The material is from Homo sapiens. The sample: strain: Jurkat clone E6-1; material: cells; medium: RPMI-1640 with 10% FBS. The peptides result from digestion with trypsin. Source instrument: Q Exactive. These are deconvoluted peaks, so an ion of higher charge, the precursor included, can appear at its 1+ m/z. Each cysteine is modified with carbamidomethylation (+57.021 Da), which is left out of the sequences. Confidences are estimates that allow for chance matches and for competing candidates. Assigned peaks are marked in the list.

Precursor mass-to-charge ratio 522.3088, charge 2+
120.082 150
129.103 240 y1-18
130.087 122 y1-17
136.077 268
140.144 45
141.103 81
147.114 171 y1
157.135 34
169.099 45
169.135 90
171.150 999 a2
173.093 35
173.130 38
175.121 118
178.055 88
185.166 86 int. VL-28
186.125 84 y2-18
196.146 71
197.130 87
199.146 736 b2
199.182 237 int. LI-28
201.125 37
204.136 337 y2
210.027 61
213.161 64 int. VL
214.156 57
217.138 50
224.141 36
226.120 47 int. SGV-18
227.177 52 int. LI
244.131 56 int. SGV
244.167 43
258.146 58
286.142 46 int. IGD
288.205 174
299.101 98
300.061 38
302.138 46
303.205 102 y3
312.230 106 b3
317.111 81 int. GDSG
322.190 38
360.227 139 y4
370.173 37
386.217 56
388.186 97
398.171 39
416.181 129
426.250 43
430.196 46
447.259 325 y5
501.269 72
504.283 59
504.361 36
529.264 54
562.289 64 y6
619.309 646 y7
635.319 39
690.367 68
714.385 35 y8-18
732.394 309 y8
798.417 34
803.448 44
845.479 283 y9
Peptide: VVLIGDSGVGK
Confidence: secure
Intensity explained: 66% | Residues the ladder does not order: none